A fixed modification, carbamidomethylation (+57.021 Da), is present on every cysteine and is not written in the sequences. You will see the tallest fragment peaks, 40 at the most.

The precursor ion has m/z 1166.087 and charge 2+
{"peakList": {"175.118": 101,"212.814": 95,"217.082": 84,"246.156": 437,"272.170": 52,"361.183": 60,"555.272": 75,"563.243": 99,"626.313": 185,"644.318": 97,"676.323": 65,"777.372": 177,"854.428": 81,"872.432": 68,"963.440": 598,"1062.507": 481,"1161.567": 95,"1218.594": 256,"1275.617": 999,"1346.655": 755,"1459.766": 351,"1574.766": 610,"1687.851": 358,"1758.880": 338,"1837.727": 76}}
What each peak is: 175.12: y1; 217.08: b2; 246.16: y2; 361.18: y3; 555.27: b6-H2O; 563.24: y5; 626.31: b7-H2O; 644.32: b7; 676.32: y6; 777.37: y7; 854.43: b9-H2O; 872.43: b9; 963.44: y9; 1062.51: y10; 1161.57: y11; 1218.59: y12; 1275.62: y13; 1346.66: y14; 1574.77: y16; 1687.85: y17; 1758.88: y18
What it could be:
1. SEVGSLALDLAGGVVGETLSDDAR, 0.75
2. SEVGSLAIDLAGGVVGETLSDDAR, 0.25

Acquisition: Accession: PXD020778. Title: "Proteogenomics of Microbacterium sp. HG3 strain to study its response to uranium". Taxonomy: Microbacterium sp. The sample: strain: HG3. Peptides were produced with trypsin as the protease. What were the spectra measured on? Q Exactive HF.